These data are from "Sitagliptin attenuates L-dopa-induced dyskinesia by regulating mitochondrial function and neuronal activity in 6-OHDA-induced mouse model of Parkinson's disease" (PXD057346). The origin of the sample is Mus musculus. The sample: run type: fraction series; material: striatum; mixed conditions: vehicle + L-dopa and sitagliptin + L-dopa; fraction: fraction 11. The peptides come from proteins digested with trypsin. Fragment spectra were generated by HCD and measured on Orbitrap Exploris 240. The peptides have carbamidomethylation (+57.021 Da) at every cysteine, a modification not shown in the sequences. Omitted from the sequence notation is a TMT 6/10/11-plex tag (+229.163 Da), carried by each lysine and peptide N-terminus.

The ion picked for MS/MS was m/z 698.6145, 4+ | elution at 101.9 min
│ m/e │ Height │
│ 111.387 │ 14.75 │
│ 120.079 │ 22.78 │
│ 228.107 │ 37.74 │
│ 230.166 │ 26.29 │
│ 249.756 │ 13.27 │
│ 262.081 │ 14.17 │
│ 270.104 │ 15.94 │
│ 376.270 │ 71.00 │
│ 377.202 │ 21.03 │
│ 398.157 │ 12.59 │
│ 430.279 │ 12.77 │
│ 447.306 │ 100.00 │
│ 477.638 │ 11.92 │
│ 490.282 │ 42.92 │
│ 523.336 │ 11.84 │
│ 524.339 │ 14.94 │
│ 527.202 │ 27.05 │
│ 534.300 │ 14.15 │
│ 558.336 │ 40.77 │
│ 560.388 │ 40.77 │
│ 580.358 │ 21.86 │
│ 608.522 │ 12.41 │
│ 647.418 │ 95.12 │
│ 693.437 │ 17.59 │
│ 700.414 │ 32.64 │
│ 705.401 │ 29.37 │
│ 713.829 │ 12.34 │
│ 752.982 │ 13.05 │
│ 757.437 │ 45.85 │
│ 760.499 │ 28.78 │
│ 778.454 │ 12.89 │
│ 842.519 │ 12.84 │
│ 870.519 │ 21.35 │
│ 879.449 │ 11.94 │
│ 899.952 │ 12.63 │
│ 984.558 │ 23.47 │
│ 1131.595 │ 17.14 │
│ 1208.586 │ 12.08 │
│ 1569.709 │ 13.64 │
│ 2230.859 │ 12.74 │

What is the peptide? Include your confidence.
M(ox)LPIGLNM(ox)CTPGDQELISLAK (99%)

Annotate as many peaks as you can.
230.166: cleaved tag | 262.081: internal NM(ox) | 270.104: internal PGD | 376.270: y1 | 377.202: b1 | 430.279: y2-NH3 | 447.306: y2 | 490.282: b2 | 523.336: b3-CH4SO | 527.202: internal PGDQE | 560.388: y3 | 647.418: y4 | 693.437: b5-CH4SO | 700.414: b4 | 757.437: b5 | 760.499: y5 | 842.519: a6 | 870.519: b6 | 984.558: b7 | 1131.595: b8

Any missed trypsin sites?
None.